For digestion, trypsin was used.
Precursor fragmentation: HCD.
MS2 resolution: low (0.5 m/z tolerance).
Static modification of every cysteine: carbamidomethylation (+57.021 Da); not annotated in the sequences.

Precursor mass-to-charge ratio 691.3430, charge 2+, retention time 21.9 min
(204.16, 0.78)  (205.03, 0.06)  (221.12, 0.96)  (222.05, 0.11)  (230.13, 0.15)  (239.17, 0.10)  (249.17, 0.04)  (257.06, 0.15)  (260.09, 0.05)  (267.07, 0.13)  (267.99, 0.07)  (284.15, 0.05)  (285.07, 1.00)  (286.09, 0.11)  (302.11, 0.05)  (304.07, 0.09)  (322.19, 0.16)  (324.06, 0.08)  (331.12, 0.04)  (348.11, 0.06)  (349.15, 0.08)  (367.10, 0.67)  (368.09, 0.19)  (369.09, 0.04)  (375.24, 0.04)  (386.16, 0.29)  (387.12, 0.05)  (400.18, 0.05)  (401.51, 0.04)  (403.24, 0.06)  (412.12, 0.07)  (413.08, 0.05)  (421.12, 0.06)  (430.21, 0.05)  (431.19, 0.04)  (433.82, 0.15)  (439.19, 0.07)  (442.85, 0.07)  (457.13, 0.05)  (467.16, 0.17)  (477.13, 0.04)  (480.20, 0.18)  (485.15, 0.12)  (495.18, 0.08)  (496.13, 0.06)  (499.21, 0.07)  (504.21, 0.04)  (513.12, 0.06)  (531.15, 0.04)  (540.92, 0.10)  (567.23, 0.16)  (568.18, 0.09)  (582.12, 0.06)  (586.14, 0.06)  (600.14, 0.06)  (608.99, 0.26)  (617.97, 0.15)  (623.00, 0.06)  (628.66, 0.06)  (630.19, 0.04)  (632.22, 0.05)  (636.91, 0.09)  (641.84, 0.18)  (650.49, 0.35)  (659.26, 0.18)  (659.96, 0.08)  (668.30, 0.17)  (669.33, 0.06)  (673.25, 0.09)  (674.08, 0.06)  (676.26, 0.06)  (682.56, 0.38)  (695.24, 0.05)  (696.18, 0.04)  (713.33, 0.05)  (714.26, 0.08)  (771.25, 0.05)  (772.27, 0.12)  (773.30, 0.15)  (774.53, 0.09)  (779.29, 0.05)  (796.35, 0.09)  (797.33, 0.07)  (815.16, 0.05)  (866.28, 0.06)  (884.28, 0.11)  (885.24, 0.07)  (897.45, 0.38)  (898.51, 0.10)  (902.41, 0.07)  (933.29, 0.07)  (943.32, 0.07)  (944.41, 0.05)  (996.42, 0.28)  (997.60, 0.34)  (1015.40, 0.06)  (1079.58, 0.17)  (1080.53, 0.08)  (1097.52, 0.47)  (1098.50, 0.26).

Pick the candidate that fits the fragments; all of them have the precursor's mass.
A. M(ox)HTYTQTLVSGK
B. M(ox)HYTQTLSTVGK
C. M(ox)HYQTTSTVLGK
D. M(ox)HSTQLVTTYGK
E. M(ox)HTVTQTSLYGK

E, namely M(ox)HTVTQTSLYGK. Looking at matched b and y ions, we get 9 for A, 5 for B, 5 for C, 8 for D and 19 for E.

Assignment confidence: 99%
Assigned peaks:
204.16  y2
257.06  a2
267.07  b2-H2O
285.07  b2
349.15  y3-H2O
367.10  y3
386.16  b3
387.12  b3 M+1
457.13  a4
467.16  b4-H2O
480.20  y4
485.15  b4
567.23  y5
586.14  b5
617.97  y11++
668.30  y6
669.33  y6 M+1
682.56  prec-H2O++
714.26  b6
796.35  y7
884.28  b8-H2O
897.45  y8
898.51  y8 M+1
902.41  b8
996.42  y9
1015.40  b9
1097.52  y10
1098.50  y10 M+1